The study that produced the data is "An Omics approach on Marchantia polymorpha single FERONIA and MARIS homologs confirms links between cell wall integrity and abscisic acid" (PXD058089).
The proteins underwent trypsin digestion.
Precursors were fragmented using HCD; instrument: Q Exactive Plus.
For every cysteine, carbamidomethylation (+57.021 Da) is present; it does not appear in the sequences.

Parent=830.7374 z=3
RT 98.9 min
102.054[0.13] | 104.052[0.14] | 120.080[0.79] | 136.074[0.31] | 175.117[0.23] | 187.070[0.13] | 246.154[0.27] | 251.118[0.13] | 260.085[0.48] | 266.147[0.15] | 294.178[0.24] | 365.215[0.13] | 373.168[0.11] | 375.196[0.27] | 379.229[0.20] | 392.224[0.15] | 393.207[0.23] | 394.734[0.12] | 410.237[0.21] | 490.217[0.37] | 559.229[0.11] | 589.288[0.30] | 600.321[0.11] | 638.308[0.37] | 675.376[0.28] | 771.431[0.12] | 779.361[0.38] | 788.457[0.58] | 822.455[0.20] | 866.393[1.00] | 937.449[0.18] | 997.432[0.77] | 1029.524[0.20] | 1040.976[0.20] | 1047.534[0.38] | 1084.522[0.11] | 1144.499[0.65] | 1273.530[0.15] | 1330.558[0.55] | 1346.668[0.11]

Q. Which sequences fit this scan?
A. QPLAPPAISGDLGEFMSW(kyn)VDEAR [fairly confident]

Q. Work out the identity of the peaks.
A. 102.054: Imm-E; 104.052: Imm-M; 120.080: Imm-F; 175.117: y1; 187.070: internal GE; 246.154: y2; 260.085: internal SGD; 266.147: internal APP; 373.168: internal ISGD; 375.196: y3; 379.229: internal PLAP; 392.224: b4-H2O; 393.207: b4-NH3; 410.237: b4; 490.217: y4; 589.288: y5; 675.376: b7; 771.431: b8-NH3; 779.361: y6; 788.457: b8; 866.393: y7; 997.432: y8; 1029.524: b11-H2O; 1040.976: y19^2; 1047.534: b11; 1144.499: y9; 1273.530: y10; 1330.558: y11

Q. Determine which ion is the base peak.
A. m/z 866.393 is y7: the last 7 residues (SWVDEAR), charge 1+.

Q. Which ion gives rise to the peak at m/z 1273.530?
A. That's y10 at m/z 1273.530, in other words the last 10 residues (EFMSWVDEAR), charge 1+.